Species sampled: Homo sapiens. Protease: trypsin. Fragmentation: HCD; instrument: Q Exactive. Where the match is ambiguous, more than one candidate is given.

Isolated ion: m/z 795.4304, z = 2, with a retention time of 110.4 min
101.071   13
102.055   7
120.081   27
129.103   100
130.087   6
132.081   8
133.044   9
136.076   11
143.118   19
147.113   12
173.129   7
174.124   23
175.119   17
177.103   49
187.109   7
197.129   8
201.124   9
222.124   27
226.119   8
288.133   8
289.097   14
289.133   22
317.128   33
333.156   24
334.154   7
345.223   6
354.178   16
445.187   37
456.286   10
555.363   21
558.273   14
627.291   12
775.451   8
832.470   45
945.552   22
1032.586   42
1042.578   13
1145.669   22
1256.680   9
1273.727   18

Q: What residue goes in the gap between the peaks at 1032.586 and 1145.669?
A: Taking the difference yields 113.083, in agreement with leucine or isoleucine (L/I), residue mass 113.084.

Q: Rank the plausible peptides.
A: (+57.02)-VC(+57.02)QLSLGGYPLAVR
Chance of being right: 0.85
Competing matches: another sequence or form (0.15)

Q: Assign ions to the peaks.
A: Q immonium 101.071; a(1) 129.103; C(cam) immonium 133.044; Y immonium 136.076; internal LS-CO 173.129; y(1) 175.119; internal LS 201.124; internal C(+57.02)Q 289.097; a(2) 289.133; b(2) 317.128; y(3) 345.223; b(3) 445.187; y(5) 555.363; b(4) 558.273; b(5)-H2O 627.291; y(7) 775.451; y(8) 832.470; y(9) 945.552; y(10) 1032.586; y(11) 1145.669; y(12) 1273.727

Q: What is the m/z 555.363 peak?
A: m/z 555.363 is identified as y(5), representing the last 5 residues (PLAVR), charge 1+.

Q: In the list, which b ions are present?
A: b2, b3 and b4.